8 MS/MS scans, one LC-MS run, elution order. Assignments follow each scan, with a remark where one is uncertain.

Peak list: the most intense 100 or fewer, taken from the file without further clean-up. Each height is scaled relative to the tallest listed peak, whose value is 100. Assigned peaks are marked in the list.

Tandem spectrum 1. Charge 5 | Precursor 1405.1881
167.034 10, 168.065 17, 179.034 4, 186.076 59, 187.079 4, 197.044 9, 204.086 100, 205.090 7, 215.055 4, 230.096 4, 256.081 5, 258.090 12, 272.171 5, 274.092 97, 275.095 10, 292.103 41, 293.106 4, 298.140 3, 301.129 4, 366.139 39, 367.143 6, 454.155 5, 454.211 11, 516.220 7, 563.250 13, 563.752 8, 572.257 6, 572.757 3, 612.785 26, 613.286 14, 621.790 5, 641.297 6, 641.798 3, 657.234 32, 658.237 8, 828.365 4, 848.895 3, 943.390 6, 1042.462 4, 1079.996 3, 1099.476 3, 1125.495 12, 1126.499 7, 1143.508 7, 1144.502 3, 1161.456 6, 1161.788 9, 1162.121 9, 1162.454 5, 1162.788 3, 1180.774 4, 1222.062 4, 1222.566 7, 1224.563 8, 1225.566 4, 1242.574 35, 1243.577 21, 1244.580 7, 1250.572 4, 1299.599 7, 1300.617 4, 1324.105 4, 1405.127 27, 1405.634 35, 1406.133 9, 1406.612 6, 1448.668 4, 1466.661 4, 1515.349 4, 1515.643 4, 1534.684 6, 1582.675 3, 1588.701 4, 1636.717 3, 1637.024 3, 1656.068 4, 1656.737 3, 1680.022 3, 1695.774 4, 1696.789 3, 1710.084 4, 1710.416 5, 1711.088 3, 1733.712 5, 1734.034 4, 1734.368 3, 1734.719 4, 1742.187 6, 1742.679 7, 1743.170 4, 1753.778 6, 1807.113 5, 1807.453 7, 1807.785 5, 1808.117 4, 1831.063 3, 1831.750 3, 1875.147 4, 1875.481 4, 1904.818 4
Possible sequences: no reliable match

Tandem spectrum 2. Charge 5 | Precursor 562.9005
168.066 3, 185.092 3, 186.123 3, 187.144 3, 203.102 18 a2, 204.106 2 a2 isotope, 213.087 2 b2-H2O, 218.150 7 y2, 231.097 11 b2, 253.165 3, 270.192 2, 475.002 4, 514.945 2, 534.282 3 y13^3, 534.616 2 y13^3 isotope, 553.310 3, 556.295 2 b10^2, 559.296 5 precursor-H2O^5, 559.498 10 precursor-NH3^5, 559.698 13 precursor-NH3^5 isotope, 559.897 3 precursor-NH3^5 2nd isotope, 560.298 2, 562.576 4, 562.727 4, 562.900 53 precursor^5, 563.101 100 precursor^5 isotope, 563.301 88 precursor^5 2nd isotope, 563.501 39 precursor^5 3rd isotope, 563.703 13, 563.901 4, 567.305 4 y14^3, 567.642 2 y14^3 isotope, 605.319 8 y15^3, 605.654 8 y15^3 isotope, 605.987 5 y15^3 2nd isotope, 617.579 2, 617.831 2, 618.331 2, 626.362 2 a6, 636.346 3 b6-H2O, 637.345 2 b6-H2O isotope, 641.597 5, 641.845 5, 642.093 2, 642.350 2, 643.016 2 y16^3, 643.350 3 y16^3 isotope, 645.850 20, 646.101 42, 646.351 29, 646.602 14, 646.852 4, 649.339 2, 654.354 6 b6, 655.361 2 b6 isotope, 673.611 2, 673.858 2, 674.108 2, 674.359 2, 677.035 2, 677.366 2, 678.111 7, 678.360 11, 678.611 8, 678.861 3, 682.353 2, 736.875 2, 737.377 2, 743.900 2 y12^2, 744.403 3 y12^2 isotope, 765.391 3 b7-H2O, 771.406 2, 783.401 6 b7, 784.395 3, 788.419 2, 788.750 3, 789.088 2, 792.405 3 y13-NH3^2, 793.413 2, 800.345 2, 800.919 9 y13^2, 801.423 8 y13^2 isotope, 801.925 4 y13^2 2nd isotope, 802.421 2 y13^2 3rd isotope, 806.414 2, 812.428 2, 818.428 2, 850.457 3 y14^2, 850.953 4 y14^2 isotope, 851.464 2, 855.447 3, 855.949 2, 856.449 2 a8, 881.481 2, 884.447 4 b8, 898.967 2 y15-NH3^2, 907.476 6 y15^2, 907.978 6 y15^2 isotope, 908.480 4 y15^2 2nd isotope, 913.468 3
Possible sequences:
1) TELRPGETLNVNFLLRMDRAHEAK (confidence 0.90)
Formula: C121H200N38O37S
Mass error: +0.1 ppm
Matched intensity: 64%

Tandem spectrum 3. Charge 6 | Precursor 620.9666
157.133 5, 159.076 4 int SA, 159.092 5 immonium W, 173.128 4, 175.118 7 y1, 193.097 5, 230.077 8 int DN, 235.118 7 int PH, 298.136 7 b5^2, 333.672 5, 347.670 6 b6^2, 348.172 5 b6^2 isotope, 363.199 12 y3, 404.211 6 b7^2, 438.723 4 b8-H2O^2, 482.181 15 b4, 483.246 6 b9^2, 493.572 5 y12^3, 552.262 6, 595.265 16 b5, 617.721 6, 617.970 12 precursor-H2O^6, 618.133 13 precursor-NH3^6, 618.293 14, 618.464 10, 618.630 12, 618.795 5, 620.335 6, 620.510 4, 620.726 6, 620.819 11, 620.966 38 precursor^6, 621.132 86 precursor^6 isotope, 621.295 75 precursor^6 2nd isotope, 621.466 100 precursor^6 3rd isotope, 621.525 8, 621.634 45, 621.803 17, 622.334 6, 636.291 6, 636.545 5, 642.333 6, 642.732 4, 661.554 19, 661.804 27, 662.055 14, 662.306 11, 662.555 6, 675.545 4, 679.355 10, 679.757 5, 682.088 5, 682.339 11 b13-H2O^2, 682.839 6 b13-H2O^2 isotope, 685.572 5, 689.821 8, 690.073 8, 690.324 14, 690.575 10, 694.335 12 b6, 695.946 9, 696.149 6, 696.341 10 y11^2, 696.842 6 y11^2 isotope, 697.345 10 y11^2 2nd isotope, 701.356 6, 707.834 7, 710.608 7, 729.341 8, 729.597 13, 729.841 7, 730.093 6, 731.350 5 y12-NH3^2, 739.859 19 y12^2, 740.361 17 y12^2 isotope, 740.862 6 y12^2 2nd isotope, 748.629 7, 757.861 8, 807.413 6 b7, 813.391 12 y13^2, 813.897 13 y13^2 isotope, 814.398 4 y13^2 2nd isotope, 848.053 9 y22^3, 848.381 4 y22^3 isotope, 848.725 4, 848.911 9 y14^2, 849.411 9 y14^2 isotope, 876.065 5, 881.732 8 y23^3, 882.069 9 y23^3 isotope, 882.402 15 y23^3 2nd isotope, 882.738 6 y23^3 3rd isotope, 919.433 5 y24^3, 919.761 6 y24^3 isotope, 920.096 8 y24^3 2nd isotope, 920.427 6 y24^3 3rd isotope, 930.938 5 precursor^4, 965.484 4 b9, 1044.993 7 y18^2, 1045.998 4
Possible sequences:
1) C[Carbamidomethyl]SPHLVLSALTSDNHGATYAFSGTHYWRLDTSR (confidence 0.99)
Formula: C163H242N48O51S
Mass error: +0.5 ppm
Matched intensity: 61%

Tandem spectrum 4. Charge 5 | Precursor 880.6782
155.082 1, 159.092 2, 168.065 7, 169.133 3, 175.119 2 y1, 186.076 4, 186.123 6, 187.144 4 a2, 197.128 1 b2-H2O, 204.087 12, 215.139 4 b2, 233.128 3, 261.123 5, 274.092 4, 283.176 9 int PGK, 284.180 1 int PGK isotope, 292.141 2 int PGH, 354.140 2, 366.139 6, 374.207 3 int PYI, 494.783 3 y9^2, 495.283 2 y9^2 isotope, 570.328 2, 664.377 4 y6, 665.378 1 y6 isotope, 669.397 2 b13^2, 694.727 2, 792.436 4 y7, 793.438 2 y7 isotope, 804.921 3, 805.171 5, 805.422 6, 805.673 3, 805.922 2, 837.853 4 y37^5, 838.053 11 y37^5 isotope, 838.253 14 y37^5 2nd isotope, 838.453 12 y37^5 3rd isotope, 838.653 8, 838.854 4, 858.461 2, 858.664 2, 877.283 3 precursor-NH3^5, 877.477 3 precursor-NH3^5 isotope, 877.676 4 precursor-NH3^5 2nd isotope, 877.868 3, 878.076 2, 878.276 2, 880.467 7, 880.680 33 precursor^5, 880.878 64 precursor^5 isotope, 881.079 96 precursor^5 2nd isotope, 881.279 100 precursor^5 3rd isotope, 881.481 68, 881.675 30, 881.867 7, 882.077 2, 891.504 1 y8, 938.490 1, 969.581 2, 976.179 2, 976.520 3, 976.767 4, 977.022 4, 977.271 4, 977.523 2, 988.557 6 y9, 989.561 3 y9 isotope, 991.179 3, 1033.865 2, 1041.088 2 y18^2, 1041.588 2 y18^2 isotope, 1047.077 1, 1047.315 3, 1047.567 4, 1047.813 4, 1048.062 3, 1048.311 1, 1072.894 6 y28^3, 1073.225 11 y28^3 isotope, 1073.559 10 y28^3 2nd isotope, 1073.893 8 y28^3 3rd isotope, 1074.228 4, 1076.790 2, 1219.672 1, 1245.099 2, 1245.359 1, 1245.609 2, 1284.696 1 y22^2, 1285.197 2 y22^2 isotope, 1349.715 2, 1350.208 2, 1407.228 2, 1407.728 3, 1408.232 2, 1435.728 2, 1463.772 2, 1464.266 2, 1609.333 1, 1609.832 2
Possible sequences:
1) ITPGKPYILTVPGHLDEMQLDIQARYIYGKPVQGVAYVR (confidence 0.90)
Formula: C203H320N52O55S
Mass error: -0.4 ppm
Matched intensity: 61%

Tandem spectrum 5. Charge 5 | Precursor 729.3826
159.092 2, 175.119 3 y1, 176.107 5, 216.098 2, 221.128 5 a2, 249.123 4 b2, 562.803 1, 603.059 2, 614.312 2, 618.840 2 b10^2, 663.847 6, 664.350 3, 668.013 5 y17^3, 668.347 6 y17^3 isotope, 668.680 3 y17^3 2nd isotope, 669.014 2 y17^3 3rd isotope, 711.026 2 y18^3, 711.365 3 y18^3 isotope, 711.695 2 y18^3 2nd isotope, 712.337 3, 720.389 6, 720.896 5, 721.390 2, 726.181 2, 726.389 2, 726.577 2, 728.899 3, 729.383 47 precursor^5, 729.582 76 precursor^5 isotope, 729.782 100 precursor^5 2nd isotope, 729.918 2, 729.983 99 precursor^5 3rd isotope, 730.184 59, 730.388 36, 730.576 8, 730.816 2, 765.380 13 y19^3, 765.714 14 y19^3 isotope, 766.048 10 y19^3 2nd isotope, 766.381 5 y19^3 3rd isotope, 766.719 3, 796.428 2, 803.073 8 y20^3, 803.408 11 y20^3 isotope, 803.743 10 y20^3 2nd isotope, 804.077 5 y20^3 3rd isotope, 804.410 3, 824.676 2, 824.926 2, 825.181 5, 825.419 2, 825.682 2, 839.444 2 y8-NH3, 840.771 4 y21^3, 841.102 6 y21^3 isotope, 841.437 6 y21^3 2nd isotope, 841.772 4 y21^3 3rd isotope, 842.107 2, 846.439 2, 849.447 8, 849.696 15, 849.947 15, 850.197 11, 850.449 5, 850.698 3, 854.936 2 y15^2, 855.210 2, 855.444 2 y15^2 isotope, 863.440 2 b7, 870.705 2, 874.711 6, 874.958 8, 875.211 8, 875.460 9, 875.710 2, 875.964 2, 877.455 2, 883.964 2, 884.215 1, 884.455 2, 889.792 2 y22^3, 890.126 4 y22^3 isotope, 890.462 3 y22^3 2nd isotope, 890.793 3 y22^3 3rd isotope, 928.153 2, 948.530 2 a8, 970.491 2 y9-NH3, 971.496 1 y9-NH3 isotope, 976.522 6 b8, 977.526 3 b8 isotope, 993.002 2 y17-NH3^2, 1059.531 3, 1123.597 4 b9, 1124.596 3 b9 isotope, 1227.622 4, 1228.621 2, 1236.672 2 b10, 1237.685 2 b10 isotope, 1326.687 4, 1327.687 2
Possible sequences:
1) FTVDRPFLFLIYEHRTSC[Carbamidomethyl]LLFMGRVANPSR (confidence 0.90)
Formula: C167H256N46O42S2
Mass error: +0.4 ppm
Matched intensity: 63%

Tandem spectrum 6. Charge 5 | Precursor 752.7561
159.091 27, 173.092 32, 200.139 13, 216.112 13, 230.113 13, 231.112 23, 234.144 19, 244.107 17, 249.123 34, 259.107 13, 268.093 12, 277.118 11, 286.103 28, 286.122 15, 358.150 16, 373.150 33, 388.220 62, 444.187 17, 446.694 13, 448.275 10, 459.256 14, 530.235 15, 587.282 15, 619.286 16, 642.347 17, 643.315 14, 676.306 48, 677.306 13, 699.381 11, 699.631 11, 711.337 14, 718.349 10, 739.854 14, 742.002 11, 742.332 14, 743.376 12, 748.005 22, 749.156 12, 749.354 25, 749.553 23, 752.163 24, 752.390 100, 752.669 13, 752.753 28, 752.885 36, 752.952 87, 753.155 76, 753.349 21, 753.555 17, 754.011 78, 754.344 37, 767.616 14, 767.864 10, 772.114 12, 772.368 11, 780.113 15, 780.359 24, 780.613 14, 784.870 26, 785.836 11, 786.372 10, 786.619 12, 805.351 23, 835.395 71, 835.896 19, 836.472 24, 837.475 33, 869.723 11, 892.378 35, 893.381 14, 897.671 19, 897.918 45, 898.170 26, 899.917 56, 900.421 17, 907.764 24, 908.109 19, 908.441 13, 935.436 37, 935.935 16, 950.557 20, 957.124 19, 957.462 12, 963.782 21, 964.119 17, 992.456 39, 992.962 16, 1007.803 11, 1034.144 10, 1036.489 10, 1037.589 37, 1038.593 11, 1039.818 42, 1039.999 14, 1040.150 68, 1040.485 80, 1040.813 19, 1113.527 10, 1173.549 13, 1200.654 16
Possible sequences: not identified

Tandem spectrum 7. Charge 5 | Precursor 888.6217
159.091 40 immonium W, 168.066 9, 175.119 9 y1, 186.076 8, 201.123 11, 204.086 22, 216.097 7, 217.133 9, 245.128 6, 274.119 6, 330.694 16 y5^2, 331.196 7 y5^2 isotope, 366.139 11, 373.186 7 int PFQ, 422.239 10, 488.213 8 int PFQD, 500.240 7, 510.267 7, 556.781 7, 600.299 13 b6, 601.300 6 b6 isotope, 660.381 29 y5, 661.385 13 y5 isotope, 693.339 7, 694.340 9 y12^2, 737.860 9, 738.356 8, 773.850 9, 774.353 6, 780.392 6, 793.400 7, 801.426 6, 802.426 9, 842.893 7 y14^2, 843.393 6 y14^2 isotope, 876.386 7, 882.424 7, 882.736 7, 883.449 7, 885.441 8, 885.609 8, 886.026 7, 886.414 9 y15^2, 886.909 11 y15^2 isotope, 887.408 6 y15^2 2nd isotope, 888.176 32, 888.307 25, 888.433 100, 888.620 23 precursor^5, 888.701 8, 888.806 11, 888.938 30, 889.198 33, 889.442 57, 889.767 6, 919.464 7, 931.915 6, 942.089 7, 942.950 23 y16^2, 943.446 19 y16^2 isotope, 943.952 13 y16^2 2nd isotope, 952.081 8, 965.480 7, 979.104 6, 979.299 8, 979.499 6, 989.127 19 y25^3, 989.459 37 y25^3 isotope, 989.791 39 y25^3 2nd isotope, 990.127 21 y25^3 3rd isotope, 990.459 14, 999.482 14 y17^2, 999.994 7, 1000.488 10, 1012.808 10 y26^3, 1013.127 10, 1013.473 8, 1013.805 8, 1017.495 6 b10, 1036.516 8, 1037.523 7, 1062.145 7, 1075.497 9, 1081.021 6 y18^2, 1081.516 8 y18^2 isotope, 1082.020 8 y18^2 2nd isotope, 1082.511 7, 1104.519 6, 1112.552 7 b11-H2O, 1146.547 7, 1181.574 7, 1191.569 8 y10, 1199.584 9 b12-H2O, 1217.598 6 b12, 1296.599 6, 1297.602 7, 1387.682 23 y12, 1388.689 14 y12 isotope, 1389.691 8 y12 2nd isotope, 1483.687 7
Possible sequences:
1) TGQEALSQTTISWAPFQDTSEYIISC[Carbamidomethyl]HPVGTDEEPLQFR (confidence 0.90)
Formula: C195H292N50O67S
Mass error: +0.5 ppm
Matched intensity: 42%

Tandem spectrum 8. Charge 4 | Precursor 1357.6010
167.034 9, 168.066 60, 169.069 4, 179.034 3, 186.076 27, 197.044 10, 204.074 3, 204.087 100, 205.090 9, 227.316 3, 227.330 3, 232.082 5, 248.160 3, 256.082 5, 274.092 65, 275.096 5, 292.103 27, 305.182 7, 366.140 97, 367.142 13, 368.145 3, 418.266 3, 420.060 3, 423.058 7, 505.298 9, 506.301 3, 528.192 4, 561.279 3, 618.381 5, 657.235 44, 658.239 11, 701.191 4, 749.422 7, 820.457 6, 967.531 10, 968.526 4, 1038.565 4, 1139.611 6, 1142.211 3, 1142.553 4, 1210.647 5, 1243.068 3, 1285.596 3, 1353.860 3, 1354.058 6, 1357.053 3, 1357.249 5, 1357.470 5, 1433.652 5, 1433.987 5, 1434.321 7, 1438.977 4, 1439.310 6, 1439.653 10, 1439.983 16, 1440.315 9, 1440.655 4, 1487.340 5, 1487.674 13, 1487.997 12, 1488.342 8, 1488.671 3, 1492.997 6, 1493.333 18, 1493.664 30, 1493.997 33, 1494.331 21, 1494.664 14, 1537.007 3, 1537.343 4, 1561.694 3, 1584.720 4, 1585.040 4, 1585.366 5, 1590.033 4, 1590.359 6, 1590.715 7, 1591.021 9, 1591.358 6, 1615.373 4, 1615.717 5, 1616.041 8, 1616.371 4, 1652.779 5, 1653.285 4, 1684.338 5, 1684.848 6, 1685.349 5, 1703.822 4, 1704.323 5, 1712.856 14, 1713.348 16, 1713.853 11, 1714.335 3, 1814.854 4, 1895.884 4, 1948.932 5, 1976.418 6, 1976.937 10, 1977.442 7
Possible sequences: unknown

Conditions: Cleaved with trypsin. Fragmentation type: HCD.